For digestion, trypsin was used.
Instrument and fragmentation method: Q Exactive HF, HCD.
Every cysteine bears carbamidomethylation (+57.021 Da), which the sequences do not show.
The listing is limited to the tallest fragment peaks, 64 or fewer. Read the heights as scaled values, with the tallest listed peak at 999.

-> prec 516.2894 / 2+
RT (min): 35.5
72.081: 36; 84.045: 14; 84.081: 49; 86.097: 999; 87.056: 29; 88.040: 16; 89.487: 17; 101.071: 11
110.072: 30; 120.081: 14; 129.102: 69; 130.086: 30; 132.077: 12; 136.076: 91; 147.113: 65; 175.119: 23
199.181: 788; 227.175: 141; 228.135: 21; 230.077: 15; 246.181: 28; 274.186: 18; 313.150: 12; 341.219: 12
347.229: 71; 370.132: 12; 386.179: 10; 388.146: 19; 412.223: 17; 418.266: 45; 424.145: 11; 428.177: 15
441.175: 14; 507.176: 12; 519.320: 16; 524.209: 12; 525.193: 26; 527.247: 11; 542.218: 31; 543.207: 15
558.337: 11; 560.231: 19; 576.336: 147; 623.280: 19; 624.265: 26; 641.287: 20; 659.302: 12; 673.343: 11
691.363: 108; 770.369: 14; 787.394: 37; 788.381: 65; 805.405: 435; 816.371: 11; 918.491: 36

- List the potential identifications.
  LINDGTATVK - 0.99

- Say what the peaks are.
  72.081	immonium V
84.081	immonium K-17
86.097	immonium L/I
87.056	immonium N
88.040	immonium D
129.102	y1-18
130.086	y1-17
147.113	y1
199.181	a2
227.175	b2
228.135	internal IN
230.077	internal ND
246.181	y2
341.219	b3
347.229	y3
388.146	internal NDGT
418.266	y4
519.320	y5
576.336	y6
691.363	y7
787.394	y8-18
788.381	y8-17
805.405	y8
918.491	y9

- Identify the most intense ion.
  Ion immonium L/I is the peak at m/z 86.097: the immonium ion of leucine or isoleucine.

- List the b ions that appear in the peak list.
  b2 and b3.